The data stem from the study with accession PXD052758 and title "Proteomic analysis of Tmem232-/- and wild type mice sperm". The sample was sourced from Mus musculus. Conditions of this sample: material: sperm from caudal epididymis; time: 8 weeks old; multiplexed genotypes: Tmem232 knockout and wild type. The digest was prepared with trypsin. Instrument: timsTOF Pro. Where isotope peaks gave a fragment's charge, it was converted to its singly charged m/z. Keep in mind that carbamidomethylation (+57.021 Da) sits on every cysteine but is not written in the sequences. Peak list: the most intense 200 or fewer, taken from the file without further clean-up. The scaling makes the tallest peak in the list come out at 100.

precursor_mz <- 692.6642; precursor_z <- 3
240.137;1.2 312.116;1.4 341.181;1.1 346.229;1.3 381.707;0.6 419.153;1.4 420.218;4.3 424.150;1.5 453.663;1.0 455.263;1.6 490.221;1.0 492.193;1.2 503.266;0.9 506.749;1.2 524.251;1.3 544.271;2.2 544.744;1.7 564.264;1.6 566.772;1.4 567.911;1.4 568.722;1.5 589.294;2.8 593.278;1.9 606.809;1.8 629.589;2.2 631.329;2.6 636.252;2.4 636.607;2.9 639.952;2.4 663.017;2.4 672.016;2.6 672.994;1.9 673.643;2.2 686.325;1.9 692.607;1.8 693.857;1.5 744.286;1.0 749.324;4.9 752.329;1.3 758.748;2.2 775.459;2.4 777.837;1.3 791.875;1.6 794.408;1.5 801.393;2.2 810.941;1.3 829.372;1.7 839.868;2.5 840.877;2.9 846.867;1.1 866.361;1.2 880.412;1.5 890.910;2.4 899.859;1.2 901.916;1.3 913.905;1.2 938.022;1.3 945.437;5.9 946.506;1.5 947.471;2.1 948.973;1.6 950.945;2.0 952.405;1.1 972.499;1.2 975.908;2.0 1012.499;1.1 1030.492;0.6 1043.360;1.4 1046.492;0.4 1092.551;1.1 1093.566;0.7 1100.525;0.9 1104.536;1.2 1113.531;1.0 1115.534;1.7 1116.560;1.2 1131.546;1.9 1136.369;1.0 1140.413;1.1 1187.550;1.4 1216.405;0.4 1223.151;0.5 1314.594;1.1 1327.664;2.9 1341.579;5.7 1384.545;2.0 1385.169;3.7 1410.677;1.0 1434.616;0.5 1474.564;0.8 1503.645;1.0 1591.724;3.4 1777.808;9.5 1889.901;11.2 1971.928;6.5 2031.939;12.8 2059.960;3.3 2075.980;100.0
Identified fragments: y5 at 589.294 | y6 +C at 749.324 | y8 +PV at 945.437 | y9 +T at 1046.492 | y12 +D(+21.98)GT at 1341.579 | y14 +HL at 1591.724 | y15^2+ +S at 839.868 | y16 +V at 1777.808 | y16^3+ at 593.278 | b10 at 1030.492 | b11 +T at 1131.546 | b13 +PV at 1327.664 | y11-NH3 at 1187.550 | y16-H2O^2+ at 880.412 | b10-H2O at 1012.499 | b10-H2O^2+ at 506.749 | b11-H2O at 1113.531 | b17-H2O^2+ at 913.905 | precursor at 2075.980
Top hit: NALVSHLDGTTPVCEDIGR + a sodium ion in place of a proton (+21.982 Da) (site open)
Confidence in the match: 0.40
Competing matches: none found